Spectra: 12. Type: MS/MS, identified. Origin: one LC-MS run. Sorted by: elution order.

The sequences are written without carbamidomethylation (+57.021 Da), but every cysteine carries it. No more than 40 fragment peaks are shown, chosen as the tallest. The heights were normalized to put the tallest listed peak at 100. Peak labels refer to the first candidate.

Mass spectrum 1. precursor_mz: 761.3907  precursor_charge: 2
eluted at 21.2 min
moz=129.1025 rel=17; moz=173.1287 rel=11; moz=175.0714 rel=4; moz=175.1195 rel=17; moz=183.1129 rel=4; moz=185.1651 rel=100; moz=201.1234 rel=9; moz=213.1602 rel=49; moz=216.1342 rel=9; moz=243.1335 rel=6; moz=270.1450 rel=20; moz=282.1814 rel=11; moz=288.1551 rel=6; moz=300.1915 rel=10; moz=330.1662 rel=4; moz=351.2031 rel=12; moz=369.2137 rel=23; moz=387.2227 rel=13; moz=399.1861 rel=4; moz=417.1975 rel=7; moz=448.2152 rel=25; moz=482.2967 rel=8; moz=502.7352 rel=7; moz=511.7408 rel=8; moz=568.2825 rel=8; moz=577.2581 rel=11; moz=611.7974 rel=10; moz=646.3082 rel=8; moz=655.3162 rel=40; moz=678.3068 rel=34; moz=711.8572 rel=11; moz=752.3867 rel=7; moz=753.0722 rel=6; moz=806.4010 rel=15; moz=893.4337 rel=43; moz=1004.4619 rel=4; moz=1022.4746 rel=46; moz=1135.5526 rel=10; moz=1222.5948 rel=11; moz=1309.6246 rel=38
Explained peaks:
- 175.12: y_1
- 448.22: y_4
- 577.26: y_5
- 678.31: y_6
- 806.40: y_7
- 893.43: y_8
- 1022.47: y_9
- 511.74: y_9(2+)
- 1135.55: y_10
- 568.28: y_10(2+)
- 1222.59: y_11
- 611.80: y_11(2+)
- 1309.62: y_12
- 655.32: y_12(2+)
- 711.86: y_13(2+)
- 213.16: b_2
- 300.19: b_3
- 387.22: b_4
- 1004.46: y_9-18
- 502.74: y_9-18(2+)
- 646.31: y_12-18(2+)
- 282.18: b_3-18
- 369.21: b_4-18
- 482.30: b_5-18
- 185.17: a_2
- 752.39: precursor-18(2+)
- 173.13: int(IS-28)
- 175.07: int(SS)
- 183.11: int(IS-18)
- 201.12: int(IS)
- 216.13: int(SK)
- 243.13: int(IE)
- 270.15: int(ISS-18)
- 288.16: int(ISS)
- 330.17: int(SIE)
- 417.20: int(SSIE)
Assignment: VISSIESKTEGSER (99%)
Share of listed intensity explained: 94%

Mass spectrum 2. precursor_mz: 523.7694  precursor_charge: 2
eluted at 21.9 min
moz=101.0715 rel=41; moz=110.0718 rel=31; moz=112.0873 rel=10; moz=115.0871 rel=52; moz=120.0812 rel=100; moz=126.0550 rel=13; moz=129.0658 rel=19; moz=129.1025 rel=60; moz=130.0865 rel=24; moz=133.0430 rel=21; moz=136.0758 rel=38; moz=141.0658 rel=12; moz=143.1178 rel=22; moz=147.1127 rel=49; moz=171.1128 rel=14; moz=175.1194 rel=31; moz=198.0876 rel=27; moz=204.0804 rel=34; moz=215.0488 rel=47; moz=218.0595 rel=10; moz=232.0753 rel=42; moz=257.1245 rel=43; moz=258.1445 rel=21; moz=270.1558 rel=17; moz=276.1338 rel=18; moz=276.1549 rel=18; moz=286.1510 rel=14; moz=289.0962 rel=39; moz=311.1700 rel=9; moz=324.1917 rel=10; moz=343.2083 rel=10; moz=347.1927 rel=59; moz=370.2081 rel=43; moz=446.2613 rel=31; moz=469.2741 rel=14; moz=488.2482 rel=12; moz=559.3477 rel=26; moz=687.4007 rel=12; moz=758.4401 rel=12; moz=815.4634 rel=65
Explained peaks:
- 147.11: y_1
- 276.15: y_2
- 347.19: y_3
- 446.26: y_4
- 559.35: y_5
- 687.40: y_6
- 758.44: y_7
- 815.46: y_8
- 488.25: y_9(2+)
- 232.08: b_2
- 289.10: b_3
- 129.10: y_1-18
- 130.09: y_1-17
- 258.14: y_2-18
- 204.08: a_2
- 257.12: int(GAQ)
- 370.21: int(GAQL)
- 101.07: immonium Q
- 133.04: immonium C(cam)
Assignment: ACGAQLVAEK (99%)
Share of listed intensity explained: 56%

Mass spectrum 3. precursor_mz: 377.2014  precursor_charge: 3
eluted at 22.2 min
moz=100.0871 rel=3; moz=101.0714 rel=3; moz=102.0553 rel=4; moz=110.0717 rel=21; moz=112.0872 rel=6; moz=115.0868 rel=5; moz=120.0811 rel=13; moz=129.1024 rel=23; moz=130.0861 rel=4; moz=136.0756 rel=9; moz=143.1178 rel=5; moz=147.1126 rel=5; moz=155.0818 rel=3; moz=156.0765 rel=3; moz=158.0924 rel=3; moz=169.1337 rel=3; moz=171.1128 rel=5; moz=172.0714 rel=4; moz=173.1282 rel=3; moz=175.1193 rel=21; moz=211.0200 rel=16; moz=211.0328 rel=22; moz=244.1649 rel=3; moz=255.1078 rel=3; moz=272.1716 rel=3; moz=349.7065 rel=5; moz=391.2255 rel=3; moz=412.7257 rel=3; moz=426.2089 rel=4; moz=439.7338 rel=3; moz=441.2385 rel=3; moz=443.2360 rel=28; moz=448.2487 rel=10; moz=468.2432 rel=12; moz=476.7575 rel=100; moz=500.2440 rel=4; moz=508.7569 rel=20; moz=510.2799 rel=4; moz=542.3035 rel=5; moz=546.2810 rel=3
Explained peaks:
- 175.12: y_1
- 443.24: y_4
- 542.30: y_5
- 349.71: y_6(2+)
- 508.76: y_9(2+)
- 171.11: b_2
- 158.09: y_1-17
- 426.21: y_4-17
- 476.76: y_9-64(2+)
- 500.24: y_9-17(2+)
- 143.12: a_2
- 112.09: immonium R-17
Assignment: IGNM[Oxidation]RVPGNR (99%)
Share of listed intensity explained: 52%

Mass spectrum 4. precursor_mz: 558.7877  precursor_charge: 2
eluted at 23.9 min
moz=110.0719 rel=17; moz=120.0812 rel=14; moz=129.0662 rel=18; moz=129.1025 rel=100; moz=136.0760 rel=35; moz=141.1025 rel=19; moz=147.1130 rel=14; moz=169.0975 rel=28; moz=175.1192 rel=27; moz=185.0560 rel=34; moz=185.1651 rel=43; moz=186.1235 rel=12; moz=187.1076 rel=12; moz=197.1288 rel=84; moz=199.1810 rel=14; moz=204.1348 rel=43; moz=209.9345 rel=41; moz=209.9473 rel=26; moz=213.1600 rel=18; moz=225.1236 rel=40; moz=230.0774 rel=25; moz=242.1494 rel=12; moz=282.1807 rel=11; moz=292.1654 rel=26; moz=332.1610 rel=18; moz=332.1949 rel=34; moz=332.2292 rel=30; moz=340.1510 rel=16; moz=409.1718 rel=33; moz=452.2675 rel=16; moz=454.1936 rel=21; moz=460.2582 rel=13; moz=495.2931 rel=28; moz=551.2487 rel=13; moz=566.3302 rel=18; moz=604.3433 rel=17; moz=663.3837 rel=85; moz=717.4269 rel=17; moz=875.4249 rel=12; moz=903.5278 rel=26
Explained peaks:
- 147.11: y_1
- 204.13: y_2
- 332.23: y_3
- 495.29: y_4
- 566.33: y_5
- 663.38: y_6
- 332.19: y_6(2+)
- 225.12: b_2
- 340.15: b_3
- 454.19: b_4
- 551.25: b_5
- 129.10: y_1-18
- 186.12: y_2-18
- 187.11: y_2-17
- 875.42: y_8-17
- 197.13: a_2
- 141.10: int(PA-28)
- 169.10: int(PA)
- 230.08: int(DN)
- 292.17: int(YK)
- 332.16: int(PAY)
- 460.26: int(PAYK)
- 136.08: immonium Y
Assignment: [Gln->pyro-Glu]-QIDNPAYKGK (99%)
Share of listed intensity explained: 65%

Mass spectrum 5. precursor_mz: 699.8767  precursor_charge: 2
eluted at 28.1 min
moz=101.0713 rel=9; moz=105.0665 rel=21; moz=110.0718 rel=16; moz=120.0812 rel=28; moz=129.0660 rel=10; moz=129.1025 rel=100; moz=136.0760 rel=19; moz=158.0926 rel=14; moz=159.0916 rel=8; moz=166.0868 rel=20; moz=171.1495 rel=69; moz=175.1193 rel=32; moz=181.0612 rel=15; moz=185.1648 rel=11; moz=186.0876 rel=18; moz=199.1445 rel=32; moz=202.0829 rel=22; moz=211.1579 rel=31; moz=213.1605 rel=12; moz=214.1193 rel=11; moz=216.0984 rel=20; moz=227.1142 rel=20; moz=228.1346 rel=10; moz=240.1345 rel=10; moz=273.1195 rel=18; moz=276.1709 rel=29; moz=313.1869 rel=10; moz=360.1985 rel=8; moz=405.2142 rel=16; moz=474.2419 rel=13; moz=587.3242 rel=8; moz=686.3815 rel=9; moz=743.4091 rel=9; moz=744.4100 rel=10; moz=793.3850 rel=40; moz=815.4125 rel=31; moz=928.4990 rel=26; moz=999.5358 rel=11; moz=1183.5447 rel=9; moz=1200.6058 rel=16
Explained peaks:
- 175.12: y_1
- 360.20: y_3
- 474.24: y_4
- 587.32: y_5
- 815.41: y_7
- 928.50: y_8
- 999.54: y_9
- 1200.61: y_11
- 199.14: b_2
- 313.19: b_3
- 158.09: y_1-17
- 171.15: a_2
- 273.12: int(NSA)
Assignment: VVNSALNNLNNAR (99%)
Share of listed intensity explained: 35%

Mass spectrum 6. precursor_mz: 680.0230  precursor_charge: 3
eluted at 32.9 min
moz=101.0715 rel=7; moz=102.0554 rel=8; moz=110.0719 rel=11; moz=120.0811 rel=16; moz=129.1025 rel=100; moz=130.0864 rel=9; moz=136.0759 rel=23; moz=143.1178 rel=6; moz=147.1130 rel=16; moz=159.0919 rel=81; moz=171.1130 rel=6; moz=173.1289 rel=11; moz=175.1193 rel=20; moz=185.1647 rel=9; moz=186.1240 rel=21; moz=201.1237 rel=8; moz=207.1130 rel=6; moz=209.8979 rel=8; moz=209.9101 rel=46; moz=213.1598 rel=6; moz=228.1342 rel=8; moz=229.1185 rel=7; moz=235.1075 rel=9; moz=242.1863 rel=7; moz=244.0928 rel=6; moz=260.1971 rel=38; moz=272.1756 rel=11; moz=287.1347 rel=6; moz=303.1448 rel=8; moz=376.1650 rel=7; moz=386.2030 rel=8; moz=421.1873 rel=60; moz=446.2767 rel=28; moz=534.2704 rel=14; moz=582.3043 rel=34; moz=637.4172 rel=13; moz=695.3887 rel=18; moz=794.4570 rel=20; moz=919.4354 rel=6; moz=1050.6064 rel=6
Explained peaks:
- 175.12: y_1
- 582.30: y_4
- 695.39: y_5
- 794.46: y_6
- 1050.61: y_9
- 101.07: immonium Q
- 102.06: immonium E
- 120.08: immonium F
- 136.08: immonium Y
Assignment: KTNQCQVEAGKVLPFYR (90%)
Share of listed intensity explained: 21%

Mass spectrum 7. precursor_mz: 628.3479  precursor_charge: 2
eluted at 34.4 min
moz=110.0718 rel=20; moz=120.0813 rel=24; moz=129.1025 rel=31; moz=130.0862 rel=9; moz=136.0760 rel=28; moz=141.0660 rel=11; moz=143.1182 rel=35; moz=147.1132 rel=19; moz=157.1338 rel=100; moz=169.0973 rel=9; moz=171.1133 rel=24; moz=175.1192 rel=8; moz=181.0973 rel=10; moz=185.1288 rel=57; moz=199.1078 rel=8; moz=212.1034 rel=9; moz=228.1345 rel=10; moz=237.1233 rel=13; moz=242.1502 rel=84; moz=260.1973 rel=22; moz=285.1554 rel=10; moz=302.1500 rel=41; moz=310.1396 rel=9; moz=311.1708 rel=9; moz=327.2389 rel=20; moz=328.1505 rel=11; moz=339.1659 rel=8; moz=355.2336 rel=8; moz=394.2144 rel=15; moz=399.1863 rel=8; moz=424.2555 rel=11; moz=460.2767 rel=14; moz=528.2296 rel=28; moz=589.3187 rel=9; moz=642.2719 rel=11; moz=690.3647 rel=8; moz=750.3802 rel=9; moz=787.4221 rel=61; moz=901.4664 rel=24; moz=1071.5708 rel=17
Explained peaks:
- 147.11: y_1
- 260.20: y_2
- 460.28: y_4
- 589.32: y_5
- 690.36: y_6
- 787.42: y_7
- 394.21: y_7(2+)
- 901.47: y_8
- 1071.57: y_10
- 185.13: b_2
- 242.15: b_3
- 355.23: b_4
- 129.10: y_1-18
- 130.09: y_1-17
- 157.13: a_2
- 327.24: a_4
- 143.12: int(LG-28)
- 171.11: int(LG)
- 181.10: int(PT-18)
- 199.11: int(PT)
- 212.10: int(NP)
- 228.13: int(LN)
- 285.16: int(GLN)
- 310.14: int(PTE-18)
- 328.15: int(PTE)
- 399.19: int(PTEA)
- 528.23: int(PTEAE)
Assignment: ALGLNPTEAEIK (99%)
Share of listed intensity explained: 76%

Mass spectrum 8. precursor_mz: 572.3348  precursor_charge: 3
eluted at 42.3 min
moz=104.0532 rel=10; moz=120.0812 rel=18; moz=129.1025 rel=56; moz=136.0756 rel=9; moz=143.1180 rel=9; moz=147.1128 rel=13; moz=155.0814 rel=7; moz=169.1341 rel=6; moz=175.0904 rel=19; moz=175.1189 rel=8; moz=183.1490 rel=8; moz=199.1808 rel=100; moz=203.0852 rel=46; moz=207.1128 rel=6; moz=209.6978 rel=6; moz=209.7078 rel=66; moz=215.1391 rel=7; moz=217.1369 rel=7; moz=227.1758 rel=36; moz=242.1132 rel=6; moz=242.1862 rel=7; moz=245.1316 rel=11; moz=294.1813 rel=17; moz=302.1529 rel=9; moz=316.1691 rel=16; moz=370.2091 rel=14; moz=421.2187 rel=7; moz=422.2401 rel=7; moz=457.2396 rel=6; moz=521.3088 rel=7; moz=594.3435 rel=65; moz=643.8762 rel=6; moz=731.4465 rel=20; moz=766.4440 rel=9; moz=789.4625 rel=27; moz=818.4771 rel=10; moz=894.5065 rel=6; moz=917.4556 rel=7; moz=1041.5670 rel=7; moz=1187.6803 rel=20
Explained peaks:
- 147.11: y_1
- 294.18: y_2
- 422.24: y_3
- 521.31: y_4
- 731.45: y_6
- 818.48: y_7
- 1187.68: y_11
- 594.34: y_11(2+)
- 643.88: y_12(2+)
- 227.18: b_2
- 129.10: y_1-18
- 199.18: a_2
- 155.08: int(PG)
- 175.09: int(MA-28)
- 203.09: int(MA)
- 217.14: int(LM-28)
- 242.11: int(PGS)
- 245.13: int(LM)
- 302.15: int(MAV)
- 316.17: int(LMA)
- 370.21: int(PGSK)
- 457.24: int(PGSKS)
- 104.05: immonium M
- 120.08: immonium F
Assignment: LLMAVPGSKSPIVQFK (99%)
Share of listed intensity explained: 73%

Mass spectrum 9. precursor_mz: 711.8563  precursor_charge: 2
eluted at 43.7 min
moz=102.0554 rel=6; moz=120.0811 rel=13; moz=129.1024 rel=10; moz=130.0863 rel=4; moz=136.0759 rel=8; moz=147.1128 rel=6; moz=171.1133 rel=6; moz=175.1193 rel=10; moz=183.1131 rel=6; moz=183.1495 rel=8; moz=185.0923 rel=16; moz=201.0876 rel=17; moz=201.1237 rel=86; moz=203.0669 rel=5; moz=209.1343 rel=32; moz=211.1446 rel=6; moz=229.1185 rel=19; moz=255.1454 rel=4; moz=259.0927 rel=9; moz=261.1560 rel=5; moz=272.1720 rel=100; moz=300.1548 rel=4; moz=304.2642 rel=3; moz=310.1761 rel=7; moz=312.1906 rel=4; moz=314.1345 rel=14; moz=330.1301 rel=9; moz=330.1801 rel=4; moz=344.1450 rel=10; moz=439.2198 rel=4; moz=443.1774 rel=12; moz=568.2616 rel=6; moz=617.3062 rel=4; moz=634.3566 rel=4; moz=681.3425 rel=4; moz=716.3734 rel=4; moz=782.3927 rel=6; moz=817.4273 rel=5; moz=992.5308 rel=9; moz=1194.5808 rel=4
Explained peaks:
- 147.11: y_1
- 310.18: y_2
- 439.22: y_3
- 568.26: y_4
- 681.34: y_5
- 782.39: y_6
- 992.53: y_8
- 1194.58: y_10
- 229.12: b_2
- 344.15: b_3
- 129.10: y_1-18
- 130.09: y_1-17
- 201.12: a_2
- 312.19: int(PLT)
- 102.06: immonium E
- 136.08: immonium Y
Assignment: DLDSPLTLEEYK (99%)
Share of listed intensity explained: 39%

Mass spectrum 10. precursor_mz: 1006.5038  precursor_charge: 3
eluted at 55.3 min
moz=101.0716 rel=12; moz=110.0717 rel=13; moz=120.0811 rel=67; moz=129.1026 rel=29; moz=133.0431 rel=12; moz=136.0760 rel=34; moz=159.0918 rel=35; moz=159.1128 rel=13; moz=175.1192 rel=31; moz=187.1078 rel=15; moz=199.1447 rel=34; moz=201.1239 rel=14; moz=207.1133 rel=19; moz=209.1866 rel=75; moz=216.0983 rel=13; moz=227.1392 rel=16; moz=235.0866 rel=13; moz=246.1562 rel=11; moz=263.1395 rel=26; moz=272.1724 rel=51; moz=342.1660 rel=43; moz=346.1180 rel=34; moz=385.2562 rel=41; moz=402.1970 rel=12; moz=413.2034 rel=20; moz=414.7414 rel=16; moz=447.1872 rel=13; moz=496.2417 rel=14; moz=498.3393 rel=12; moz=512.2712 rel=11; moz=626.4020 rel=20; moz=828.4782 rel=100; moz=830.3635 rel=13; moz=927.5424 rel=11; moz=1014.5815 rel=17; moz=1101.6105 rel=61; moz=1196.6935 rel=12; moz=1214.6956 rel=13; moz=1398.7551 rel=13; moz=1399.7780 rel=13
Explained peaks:
- 175.12: y_1
- 246.16: y_2
- 828.48: y_7
- 414.74: y_7(2+)
- 927.54: y_8
- 1014.58: y_9
- 1101.61: y_10
- 1214.70: y_11
- 1399.78: y_13
- 187.11: b_2
- 402.20: b_4
- 1196.69: y_11-18
- 830.36: b_8-18
- 159.11: a_2
- 346.12: int(CGQ)
- 447.19: int(PYGE)
- 512.27: int(PSDVL)
- 101.07: immonium Q
- 133.04: immonium C(cam)
- 136.08: immonium Y
Assignment: SVNTPYGEPSDVLVCGQISSVPCVLLAR (90%)
Share of listed intensity explained: 44%

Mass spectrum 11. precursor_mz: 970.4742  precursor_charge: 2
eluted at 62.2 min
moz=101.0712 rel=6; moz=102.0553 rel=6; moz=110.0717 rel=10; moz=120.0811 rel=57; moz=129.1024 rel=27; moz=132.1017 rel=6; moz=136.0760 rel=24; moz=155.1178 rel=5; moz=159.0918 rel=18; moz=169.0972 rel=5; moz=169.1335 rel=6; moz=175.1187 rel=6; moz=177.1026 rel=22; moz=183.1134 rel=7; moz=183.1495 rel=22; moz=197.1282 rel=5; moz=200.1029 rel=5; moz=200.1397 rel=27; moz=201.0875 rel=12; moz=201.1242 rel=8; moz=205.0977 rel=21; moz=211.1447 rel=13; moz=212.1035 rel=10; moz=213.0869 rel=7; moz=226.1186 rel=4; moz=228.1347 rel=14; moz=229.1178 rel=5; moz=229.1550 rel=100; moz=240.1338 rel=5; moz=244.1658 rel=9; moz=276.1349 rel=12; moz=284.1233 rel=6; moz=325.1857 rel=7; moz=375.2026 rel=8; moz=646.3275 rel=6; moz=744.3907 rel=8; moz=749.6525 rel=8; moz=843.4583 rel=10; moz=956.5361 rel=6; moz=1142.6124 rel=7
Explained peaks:
- 132.10: y_1
- 229.16: y_2
- 744.39: y_6
- 843.46: y_7
- 956.54: y_8
- 1142.61: y_9
- 205.10: b_2
- 276.13: b_3
- 211.14: y_2-18
- 177.10: a_2
- 201.09: int(AE)
- 102.06: immonium E
- 120.08: immonium F
- 136.08: immonium Y
- 159.09: immonium W
Assignment: GFAETYEWLVRETEPI (99%)
Share of listed intensity explained: 59%

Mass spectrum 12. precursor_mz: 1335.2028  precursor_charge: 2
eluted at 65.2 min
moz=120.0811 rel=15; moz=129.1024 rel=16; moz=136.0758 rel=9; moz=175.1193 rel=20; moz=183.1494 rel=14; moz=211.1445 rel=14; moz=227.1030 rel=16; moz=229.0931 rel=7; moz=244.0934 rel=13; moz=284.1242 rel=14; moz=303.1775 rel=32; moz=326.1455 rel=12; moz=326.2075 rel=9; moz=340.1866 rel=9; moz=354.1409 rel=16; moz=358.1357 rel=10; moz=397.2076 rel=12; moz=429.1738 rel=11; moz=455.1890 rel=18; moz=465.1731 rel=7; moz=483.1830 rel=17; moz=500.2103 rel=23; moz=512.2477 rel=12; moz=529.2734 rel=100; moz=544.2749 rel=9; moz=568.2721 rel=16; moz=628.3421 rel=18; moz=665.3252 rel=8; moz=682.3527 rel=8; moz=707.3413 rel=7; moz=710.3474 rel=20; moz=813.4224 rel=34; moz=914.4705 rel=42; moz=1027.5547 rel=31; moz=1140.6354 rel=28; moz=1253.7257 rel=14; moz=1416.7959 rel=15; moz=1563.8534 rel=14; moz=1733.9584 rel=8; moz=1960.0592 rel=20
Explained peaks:
- 175.12: y_1
- 303.18: y_2
- 529.27: y_4
- 628.34: y_5
- 813.42: y_7
- 914.47: y_8
- 1027.55: y_9
- 1140.64: y_10
- 1253.73: y_11
- 1416.80: y_12
- 1563.85: y_13
- 1733.96: y_15
- 1960.06: y_17
- 500.21: b_6
- 710.35: b_8
- 512.25: y_4-17
- 354.14: b_5-17
- 483.18: b_6-17
- 682.35: a_8
- 183.15: int(PL-28)
- 211.14: int(PL)
- 227.10: int(EP)
- 229.09: int(GGN)
- 244.09: int(NE)
- 284.12: int(PEG)
- 340.19: int(EPL)
- 358.14: int(GGNE)
- 397.21: int(LPEG)
- 544.27: int(PEGLF)
- 707.34: int(PEGLFY)
- 120.08: immonium F
- 136.08: immonium Y
Assignment: AAGGNEPLPEGLFYLLLTGQVPEQR (99%)
Share of listed intensity explained: 87%

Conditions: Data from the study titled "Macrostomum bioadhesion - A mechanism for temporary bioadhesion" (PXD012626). Organism(s): Macrostomum lignano. Sample details: strain: DV1. Enzymatic digestion was performed using trypsin. Acquired on Q Exactive with HCD.